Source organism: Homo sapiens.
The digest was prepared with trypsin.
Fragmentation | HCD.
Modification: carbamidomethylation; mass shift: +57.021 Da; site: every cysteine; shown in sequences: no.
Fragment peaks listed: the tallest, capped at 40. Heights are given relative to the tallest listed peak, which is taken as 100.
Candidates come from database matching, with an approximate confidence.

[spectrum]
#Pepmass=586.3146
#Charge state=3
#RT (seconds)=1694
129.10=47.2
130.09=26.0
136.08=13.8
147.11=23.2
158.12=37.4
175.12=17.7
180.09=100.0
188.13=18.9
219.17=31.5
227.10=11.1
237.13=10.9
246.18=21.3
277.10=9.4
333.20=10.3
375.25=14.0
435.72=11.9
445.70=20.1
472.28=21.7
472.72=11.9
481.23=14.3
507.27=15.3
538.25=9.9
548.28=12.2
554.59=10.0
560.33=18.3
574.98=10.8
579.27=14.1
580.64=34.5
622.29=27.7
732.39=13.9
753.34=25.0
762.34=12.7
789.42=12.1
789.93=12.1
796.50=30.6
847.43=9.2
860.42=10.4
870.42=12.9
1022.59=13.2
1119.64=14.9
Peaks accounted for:
y1-18 129.10
y1-17 130.09
y1 147.11
y2 246.18
y4 472.28
b8-17^2 472.72
y10^2 560.33
prec-17^3 580.64
y14^2 789.42
y7 796.50
y9 1022.59
y10 1119.64
Proposed sequence: (ac)-HNSEKPPEPVKPEVK
Estimated confidence: firm, 99%
Molecular formula: C78H125N21O25
Mass error: +3.7 ppm
Source protein: Cysteine and histidine-rich domain-containing protein 1 (CHORDC1, Q9UHD1)
Taxon: Homo sapiens
Precursor neutral mass: 1755.922 Da
Stretches of unproven order: N2-K5, P7-E8, P9-K11, P12-E13